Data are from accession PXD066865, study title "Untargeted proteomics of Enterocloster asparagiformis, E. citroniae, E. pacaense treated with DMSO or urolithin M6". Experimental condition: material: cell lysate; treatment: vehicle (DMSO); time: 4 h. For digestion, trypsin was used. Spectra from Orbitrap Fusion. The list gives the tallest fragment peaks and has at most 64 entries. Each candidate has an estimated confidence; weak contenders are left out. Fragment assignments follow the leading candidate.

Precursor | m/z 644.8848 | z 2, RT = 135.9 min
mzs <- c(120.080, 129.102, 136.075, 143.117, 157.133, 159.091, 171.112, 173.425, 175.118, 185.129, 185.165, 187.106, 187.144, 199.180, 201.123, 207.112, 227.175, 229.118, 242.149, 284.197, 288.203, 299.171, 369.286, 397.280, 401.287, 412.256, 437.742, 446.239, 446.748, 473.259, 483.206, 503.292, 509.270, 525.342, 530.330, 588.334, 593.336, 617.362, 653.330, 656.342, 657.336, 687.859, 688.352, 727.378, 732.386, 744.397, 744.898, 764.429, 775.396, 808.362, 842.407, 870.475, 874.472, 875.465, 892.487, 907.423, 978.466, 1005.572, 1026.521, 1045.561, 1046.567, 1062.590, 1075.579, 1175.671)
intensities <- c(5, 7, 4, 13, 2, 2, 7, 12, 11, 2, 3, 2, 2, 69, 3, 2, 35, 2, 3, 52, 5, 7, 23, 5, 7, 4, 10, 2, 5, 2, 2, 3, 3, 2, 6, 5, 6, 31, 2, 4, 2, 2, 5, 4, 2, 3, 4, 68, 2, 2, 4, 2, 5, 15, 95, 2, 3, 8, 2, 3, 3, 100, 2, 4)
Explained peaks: {"imm. F": 120.080, "int(LG-CO)": 143.117, "int(LG)": 171.112, "y1": 175.118, "a2": 199.180, "b2": 227.175, "int(IQ)": 242.149, "b3": 284.197, "y2": 288.203, "int(GIQ)": 299.171, "a4": 369.286, "b4": 397.280, "y3": 401.287, "int(LGIQ)": 412.256, "y7-H2O(2+)": 437.742, "int(GIQF)": 446.239, "y7(2+)": 446.748, "y8(2+)": 503.292, "b5": 525.342, "y4": 530.330, "y5": 617.362, "y6": 764.429, "b8-H2O": 870.475, "y7-H2O": 874.472, "y7-NH3": 875.465, "y7": 892.487, "y8": 1005.572, "y9-NH3": 1045.561, "y9-NH3 isotope": 1046.567, "y9": 1062.590, "y10": 1175.671}
Call: LLGIQFSELLR 99%
Mods: none | Precursor mass error: -0.0 ppm | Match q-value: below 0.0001